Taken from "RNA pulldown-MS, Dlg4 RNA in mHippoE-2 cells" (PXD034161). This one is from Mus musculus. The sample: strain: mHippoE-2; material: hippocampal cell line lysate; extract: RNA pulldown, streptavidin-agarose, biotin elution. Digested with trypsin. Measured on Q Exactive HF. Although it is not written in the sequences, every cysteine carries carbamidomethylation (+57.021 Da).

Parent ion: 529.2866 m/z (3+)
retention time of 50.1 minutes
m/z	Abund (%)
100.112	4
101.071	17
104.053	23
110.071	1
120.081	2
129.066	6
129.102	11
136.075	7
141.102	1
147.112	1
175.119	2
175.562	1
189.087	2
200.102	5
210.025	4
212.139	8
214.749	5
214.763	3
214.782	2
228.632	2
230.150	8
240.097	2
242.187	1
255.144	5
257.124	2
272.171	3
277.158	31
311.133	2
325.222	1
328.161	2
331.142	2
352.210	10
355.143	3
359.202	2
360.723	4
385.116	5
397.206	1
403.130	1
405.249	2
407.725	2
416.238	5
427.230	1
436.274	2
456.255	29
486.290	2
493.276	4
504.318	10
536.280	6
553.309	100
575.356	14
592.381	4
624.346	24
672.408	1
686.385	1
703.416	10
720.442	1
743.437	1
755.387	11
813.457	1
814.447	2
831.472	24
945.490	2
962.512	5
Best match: KLYVAQQMAPPSPR (confident)
Modifications: none
Elemental formula: C71H116N20O19S
Monoisotopic mass: 1584.8446 Da
Precursor mass error: -4.2 ppm
Intensity explained: 79%
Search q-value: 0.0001
Protein: RNA-binding motif, single-stranded-interacting protein 2 (Rbms2, Q8VC70)
Protein positions: 22-35
Species: Mus musculus
Measured neutral mass: 1584.838 Da
Identified fragments:
101.071,imm. Q
104.053,imm. M
136.075,imm. Y
175.119,y1+
200.102,int(AQ)
228.632,y4++
242.187,b2+
255.144,y2-NH3+
257.124,int(QQ)
272.171,y2+
277.158,y5++
328.161,int(AQQ)
331.142,int(QMA)
352.210,b6++
359.202,y3+
405.249,b3+
407.725,b7-NH3++
416.238,b7++
427.230,int(VAQQ)
456.255,y4+
504.318,b4+
536.280,y5-NH3+
553.309,y5+
575.356,b5+
624.346,y6+
686.385,b6-NH3+
703.416,b6+
755.387,y7+
813.457,b7-H2O+
814.447,b7-NH3+
831.472,b7+
945.490,b8-NH3+
962.512,b8+